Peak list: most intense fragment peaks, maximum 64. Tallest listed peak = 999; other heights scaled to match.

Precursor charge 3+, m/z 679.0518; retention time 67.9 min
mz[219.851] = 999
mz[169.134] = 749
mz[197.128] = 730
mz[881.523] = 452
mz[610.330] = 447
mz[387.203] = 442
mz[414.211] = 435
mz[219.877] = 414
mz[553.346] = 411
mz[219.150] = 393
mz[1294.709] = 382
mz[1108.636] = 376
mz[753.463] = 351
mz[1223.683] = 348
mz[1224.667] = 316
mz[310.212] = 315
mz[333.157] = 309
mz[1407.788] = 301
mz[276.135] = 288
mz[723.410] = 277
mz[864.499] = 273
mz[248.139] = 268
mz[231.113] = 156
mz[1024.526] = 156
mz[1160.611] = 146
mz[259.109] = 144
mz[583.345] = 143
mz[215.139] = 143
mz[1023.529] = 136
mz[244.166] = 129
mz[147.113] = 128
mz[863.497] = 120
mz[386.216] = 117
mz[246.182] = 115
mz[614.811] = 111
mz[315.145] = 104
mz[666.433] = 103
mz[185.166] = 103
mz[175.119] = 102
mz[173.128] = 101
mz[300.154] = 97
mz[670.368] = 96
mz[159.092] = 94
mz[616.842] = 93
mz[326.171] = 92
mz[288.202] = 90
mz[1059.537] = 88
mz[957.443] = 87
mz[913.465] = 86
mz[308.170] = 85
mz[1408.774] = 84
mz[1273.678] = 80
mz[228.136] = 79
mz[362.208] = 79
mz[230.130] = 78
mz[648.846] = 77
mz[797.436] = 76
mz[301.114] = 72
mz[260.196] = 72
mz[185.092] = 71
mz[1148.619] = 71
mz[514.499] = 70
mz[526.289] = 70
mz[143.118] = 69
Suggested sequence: QFGVPVIADGGIQSIGHIVK - confident, 99%
Mods: none | Formula: C93H151N25O26 | Error: +3.6 ppm | Intensity explained: 54% | Bonds covered: 11 of 19 | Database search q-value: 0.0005 | From protein: Inosine-5'-monophosphate dehydrogenase (ras, Q07152) | Organism: Drosophila melanogaster | Precursor neutral mass: 2034.134 Da | Residues whose order the peaks leave open: Q1-F2, V4-V6, D9-I12, G16-I18
Peak annotations: 147.11 y1+ | 169.13 VP-CO internal | 197.13 VP internal | 228.14 GGI internal | 246.18 y2+ | 248.14 a2+ | 259.11 b2-NH3+ | 276.14 b2+ | 300.15 IAD internal | 301.11 ADGG internal | 308.17 IGH internal | 310.21 PVI internal | 315.15 b3-H2O+ | 333.16 b3+ | 414.21 b4-H2O+ | 553.35 y5+ | 610.33 b6-H2O+ | 666.43 y6+ | 753.46 y7+ | 864.50 y8-NH3+ | 881.52 y8+ | 1023.53 b11-H2O+ | 1024.53 b11-H2O+ isotope | 1223.68 y12+ | 1294.71 y13+ | 1407.79 y14+

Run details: Origin (species): Drosophila melanogaster. The study examines how the CELF family RNA-binding protein Bruno 1 (Bru1) controls myofibril assembly, growth and maturation and a developmental splicing transition in Drosophila indirect flight muscle. Whole-proteome label-free mass spectrometry compared control (w1118) and bru1 mutant (bru1M2) flight muscle at 72 h after puparium formation and in 1-day adults, with 4 biological replicates per genotype, alongside mRNA-Seq. Recorded for this sample: material: flight muscle. enzyme=trypsin. Recorded with HCD fragmentation (instrument: Q Exactive HF).